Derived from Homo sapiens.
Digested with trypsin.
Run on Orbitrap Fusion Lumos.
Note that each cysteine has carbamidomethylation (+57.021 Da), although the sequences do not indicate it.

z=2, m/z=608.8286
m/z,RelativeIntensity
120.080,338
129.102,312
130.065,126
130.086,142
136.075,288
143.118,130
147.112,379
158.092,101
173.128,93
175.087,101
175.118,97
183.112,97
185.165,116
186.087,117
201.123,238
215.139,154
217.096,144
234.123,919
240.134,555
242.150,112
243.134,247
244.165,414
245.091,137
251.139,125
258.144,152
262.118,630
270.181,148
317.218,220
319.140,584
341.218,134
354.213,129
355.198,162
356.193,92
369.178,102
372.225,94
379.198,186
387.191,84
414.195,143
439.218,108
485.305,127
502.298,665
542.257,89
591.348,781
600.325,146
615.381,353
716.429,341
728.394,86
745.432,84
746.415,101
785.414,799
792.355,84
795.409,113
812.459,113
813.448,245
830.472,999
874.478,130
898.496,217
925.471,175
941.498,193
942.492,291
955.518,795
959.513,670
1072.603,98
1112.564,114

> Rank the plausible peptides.
GSLENTLGQGLK
Match probability: 99%

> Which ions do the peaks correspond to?
129.102 (y1-H2O) | 130.086 (y1-NH3) | 147.112 (y1) | 240.134 (b3-H2O) | 258.144 (b3) | 317.218 (y3) | 356.193 (int LGQG) | 369.178 (b4-H2O) | 387.191 (b4) | 502.298 (y5) | 615.381 (y6) | 716.429 (y7) | 812.459 (y8-H2O) | 813.448 (y8-NH3) | 830.472 (y8) | 941.498 (y9-H2O) | 942.492 (y9-NH3) | 959.513 (y9) | 1072.603 (y10)
Apparently also in the isolation window: NFGIGQDIQPK (2+), giving 244.165 (y2) | 262.118 (b2) | 319.140 (b3) | 372.225 (y3) | 485.305 (y4) | 728.394 (y6) | 785.414 (y7) | 898.496 (y8) | 955.518 (y9)